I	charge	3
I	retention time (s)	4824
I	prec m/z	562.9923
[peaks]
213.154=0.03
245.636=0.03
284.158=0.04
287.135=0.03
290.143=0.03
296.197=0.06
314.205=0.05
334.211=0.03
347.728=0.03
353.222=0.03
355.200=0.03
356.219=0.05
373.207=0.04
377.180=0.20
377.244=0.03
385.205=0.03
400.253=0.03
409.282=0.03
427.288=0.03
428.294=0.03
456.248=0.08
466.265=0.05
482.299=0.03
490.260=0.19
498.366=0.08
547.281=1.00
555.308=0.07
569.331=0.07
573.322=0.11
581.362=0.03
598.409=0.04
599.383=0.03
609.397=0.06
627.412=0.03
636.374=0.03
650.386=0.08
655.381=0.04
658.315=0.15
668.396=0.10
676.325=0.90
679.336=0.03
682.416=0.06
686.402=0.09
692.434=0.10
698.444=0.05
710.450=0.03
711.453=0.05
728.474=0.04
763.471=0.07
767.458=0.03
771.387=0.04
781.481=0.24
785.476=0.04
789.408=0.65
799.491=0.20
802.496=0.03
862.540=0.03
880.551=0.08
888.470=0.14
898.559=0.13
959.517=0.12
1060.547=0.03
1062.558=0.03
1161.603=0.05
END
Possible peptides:
1) ILSLVTTAVIEGLSDR - confident
PTMs: none; Calculated monoisotopic mass: 1685.9564 Da; Share of listed intensity explained: 71%; Backbone bonds with an ion: 12 of 15; Order not fixed by the main ion series: I1-S3, D15-R16
Fragment annotation:
245.64 → y4^2
290.14 → y2
296.20 → b3-H2O
314.21 → b3
373.21 → internal-VTTA
377.18 → y3
409.28 → b4-H2O
427.29 → b4
490.26 → y4
547.28 → y5
609.40 → b6-H2O
627.41 → b6
658.32 → y6-H2O
676.33 → y6
710.45 → b7-H2O
771.39 → y7-H2O
781.48 → b8-H2O
789.41 → y7
799.49 → b8
880.55 → b9-H2O
888.47 → y8
898.56 → b9
959.52 → y9
1060.55 → y10
1161.60 → y11

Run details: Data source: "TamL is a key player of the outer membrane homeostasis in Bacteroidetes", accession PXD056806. Species of origin: Flavobacterium johnsoniae. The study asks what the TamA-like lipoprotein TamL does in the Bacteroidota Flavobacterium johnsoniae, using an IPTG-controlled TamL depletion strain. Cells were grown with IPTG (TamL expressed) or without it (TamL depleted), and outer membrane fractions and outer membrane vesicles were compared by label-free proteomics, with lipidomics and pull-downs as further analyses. The sample: medium: CYE medium. Proteolytic enzyme: trypsin. The mass spectrometer used for acquisition was timsTOF Pro.